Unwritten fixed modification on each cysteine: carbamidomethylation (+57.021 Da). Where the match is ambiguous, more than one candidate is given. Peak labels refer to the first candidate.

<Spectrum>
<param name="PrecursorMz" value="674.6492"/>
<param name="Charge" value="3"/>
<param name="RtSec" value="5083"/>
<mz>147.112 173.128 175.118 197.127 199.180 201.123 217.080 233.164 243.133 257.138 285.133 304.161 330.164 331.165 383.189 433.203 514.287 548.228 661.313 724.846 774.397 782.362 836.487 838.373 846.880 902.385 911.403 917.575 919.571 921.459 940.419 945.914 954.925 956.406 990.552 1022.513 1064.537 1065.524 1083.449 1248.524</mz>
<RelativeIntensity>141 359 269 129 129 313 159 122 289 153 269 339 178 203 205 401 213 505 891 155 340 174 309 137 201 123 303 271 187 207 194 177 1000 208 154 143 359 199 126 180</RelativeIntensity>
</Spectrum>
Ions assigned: y1+ +R at 175.118, y2+ +E at 304.161, y3+ +E at 433.203, y4+ +D at 548.228, y5+ +L at 661.313, y5++ at 331.165, y6+ +I at 774.397, y7+ +F at 921.459, y8+ +T at 1022.513, y12++ at 782.362, y13++ +E at 846.880, y14++ +E at 911.403, y15++ +S at 954.925, b2+ +IS at 201.123, b3+ +E at 330.164, b10+ at 1248.524, y13-NH3++ at 838.373, y15-H2O++ at 945.914, b9-H2O+ at 1083.449, a2+ at 173.128, int(SE) at 217.080
Match: ISEEDQLYTFILDEER, carrying a sodium ion in place of a proton (+21.982 Da) at an undetermined site 90%
Precursor neutral mass: 2020.926 Da

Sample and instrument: Taxonomy: Nasonia vitripennis. The peptides result from digestion with trypsin. Recorded on Q Exactive HF.